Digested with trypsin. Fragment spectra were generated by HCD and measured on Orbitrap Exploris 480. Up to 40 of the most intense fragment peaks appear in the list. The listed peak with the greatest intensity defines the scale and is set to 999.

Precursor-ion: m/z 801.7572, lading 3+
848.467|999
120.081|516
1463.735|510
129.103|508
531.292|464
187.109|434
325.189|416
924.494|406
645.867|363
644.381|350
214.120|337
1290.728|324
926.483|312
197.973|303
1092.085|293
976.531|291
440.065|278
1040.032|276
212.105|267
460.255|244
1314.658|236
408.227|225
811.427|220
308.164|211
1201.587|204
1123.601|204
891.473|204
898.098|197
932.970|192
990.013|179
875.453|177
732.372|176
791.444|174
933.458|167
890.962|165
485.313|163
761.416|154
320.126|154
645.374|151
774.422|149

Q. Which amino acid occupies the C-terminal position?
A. That is arginine (R).

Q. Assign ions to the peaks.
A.
- 460.255: y4
- 531.292: y5
- 644.381: y6
- 791.444: y7
- 848.467: y8
- 976.531: y9
- 1123.601: y10
- 1463.735: y14
- 732.372: y14^2
- 875.453: y17^2
- 932.970: y18^2
- 1040.032: y20^2
- 212.105: b2
- 325.189: b3
- 774.422: y7-NH3
- 308.164: b3-NH3
- 408.227: b4-H2O
- 320.126: internal GDF
- 120.081: immonium F

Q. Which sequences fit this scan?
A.
* NPLTIDSKAPAGDFQGFLAGEVR - 0.99

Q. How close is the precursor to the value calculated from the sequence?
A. The theoretical value, m/z 801.7483, yields a relative error of +11.1 ppm.

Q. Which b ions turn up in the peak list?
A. b2 and b3.